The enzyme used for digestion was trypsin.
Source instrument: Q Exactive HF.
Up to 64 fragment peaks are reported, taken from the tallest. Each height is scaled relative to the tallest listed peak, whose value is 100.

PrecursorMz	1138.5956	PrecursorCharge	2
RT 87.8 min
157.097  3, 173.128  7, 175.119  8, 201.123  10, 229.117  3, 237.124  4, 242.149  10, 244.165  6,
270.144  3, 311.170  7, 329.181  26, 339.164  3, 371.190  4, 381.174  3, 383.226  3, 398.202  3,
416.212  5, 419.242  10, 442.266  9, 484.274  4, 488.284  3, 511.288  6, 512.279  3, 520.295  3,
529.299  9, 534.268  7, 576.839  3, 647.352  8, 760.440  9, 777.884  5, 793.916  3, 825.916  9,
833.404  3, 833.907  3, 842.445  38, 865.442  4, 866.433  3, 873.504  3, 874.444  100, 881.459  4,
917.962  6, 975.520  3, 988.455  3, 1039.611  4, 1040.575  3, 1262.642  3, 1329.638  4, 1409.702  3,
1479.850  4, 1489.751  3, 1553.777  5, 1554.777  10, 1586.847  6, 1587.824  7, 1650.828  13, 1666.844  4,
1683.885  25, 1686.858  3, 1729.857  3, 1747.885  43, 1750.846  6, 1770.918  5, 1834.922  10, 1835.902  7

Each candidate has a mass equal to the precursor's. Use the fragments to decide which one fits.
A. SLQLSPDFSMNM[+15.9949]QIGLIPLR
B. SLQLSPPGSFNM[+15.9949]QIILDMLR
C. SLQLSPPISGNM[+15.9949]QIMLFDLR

Candidate B: SLQLSPPGSFNM[+15.9949]QIILDMLR.

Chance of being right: 99%
Fragment ions: 175.119 = y1, 419.242 = y3, 534.268 = y4, 647.352 = y5, 760.440 = y6, 1553.777 = y13, 1650.828 = y14, 825.916 = y14++, 1747.885 = y15, 874.444 = y15++, 1834.922 = y16, 917.962 = y16++, 201.123 = b2, 329.181 = b3, 442.266 = b4, 529.299 = b5, 793.916 = y14-CH4SO++, 1683.885 = y15-CH4SO, 1729.857 = y15-H2O, 842.445 = y15-CH4SO++, 865.442 = y15-H2O++, 1770.918 = y16-CH4SO, 311.170 = b3-H2O, 511.288 = b5-H2O, 173.128 = a2, 229.117 = int LD, 242.149 = int LQ, 339.164 = int SPPG